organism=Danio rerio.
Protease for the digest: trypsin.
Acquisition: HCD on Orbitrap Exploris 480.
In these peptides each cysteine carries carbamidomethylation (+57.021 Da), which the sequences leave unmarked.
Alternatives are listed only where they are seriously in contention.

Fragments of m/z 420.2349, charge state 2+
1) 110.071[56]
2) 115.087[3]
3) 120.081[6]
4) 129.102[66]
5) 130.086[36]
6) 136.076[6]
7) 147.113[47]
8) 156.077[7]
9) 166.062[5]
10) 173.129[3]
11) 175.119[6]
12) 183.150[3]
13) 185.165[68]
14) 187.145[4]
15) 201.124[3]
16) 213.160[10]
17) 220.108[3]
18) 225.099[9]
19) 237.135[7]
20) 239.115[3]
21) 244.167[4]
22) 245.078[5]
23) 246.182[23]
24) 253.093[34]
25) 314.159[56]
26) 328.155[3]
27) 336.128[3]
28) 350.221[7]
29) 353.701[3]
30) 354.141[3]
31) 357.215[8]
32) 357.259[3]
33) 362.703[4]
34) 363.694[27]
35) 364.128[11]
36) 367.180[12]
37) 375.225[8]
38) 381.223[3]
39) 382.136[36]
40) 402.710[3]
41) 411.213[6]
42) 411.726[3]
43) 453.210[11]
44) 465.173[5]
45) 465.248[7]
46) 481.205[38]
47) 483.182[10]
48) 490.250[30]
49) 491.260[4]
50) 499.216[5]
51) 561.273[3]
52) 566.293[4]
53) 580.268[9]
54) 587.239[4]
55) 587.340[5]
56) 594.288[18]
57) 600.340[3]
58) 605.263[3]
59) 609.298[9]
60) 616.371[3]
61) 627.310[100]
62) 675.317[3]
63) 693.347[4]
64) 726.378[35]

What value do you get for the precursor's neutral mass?
Result 838.455 Da; calc: (m/z − 1.00728) × 2.

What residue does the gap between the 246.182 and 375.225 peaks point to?
A difference of 129.043 is observed; it matches glutamate (E), residue mass 129.043.

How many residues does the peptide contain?
A total of 7 residues.

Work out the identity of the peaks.
147.113 y1 +K | 246.182 y2 +V | 375.225 y3 +E | 490.250 y4 +D | 627.310 y5 +H | 314.159 y5^2 | 726.378 y6 +V | 363.694 y6^2 | 213.160 b2 +IV | 350.221 b3 +H | 465.248 b4 +D | 594.288 b5 +E | 129.102 y1-H2O | 130.086 y1-NH3 | 357.215 y3-H2O | 609.298 y5-H2O | 185.165 a2 | 566.293 a5 | 411.726 precursor-NH3^2 | 225.099 internal-HD-CO | 237.135 internal-VH | 245.078 internal-DE | 253.093 internal-HD | 364.128 internal-HDE-H2O | 382.136 internal-HDE | 481.205 internal-VHDE | 110.071 Imm-H

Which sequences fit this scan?
  IVHDEVK	99%

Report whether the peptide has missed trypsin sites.
No.

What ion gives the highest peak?
At m/z 627.310: y5, corresponding to the last 5 residues (HDEVK), charge 1+.

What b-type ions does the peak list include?
b2, b3, b4 and b5.